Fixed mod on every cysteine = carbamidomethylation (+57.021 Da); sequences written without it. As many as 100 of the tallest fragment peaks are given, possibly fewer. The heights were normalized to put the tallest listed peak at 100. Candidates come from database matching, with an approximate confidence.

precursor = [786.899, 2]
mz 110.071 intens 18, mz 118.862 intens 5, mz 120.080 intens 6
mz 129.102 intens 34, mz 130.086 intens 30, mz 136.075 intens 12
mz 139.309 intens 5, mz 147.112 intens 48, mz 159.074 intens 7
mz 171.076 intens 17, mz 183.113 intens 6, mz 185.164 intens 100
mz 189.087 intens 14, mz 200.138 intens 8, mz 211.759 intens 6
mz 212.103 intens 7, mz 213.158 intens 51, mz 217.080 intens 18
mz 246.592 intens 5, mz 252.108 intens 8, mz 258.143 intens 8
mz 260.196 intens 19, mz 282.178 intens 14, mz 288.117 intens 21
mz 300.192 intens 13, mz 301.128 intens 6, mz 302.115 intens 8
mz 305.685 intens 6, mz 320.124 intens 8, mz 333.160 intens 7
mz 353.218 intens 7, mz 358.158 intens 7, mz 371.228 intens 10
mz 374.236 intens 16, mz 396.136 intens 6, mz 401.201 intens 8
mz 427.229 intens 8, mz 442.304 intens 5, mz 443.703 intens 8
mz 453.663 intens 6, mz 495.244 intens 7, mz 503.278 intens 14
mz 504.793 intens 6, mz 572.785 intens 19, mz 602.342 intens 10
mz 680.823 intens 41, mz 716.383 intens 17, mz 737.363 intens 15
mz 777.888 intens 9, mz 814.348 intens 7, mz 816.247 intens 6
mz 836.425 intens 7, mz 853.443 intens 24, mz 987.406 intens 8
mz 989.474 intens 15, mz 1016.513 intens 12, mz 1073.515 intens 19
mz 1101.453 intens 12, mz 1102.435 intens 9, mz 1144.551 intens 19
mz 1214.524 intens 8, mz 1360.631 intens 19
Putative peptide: VLSEAGYHNVENIK, probability 99%
Formula: C69H109N19O23 | Matched intensity: 74% | Backbone bonds with an ion: 13 of 13 | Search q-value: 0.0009 | Neutral mass: 1571.783 Da | Order not shown by the fragments: none
What each peak is: y1 at 147.112; y2 at 260.196; y3 at 374.236; y4 at 503.278; y5 at 602.342; y6 at 716.383; y7 at 853.443; y7^2 at 427.229; y8 at 1016.513; y9 at 1073.515; y10 at 1144.551; y10^2 at 572.785; y12 at 1360.631; y12^2 at 680.823; y13^2 at 737.363; b2 at 213.158; b3 at 300.192; y1-18 at 129.102; y1-17 at 130.086; y7-17 at 836.425; b3-18 at 282.178; a2 at 185.164; parent-18^2 at 777.888; int(SE-28) at 189.087; int(SE) at 217.080; int(HN) at 252.108; int(SEA) at 288.117; int(YH) at 301.128; int(LSEA) at 401.201; H immonium at 110.071; Y immonium at 136.075

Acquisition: Digestion was done with trypsin. Acquisition details: instrument Q Exactive, fragmentation HCD.